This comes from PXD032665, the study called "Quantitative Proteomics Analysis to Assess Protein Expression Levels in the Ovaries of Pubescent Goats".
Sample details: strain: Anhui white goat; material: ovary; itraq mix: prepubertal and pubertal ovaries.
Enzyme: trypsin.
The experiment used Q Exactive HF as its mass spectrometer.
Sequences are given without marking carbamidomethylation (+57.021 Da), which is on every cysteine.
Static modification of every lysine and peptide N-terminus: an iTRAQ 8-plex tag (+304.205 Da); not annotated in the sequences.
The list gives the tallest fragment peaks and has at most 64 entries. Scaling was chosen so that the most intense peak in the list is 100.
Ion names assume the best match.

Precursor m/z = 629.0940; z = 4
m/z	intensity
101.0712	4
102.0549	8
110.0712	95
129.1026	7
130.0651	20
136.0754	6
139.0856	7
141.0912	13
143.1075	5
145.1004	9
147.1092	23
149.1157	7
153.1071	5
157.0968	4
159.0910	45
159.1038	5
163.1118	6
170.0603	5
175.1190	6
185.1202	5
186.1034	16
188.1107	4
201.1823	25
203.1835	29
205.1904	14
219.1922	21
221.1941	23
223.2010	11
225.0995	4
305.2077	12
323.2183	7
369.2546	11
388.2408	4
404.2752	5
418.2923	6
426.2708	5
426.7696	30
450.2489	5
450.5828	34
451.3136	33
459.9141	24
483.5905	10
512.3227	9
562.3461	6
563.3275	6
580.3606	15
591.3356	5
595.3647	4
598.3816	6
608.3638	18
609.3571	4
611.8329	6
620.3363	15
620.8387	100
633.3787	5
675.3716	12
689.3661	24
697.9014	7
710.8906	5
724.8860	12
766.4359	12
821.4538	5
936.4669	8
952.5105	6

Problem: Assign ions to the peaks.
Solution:
y1 +K 451.3136
y2 +E 580.3606
y3 +W 766.4359
y4 +W 952.5105
b1^2 +K 369.2546
b2^2 +D 426.7696
b4^2 +WS 563.3275
b5^2 +D 620.8387
b6^2 +H 689.3661
b6^3 459.9141
b7^2 +A 724.8860
b7^3 483.5905
y2-H2O 562.3461
b5-H2O^2 611.8329
E immonium 102.0549
H immonium 110.0712
W immonium 159.0910
intact tag 305.2077

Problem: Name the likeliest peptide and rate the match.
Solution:
1) KDWSDHALWWEK (high, 99%)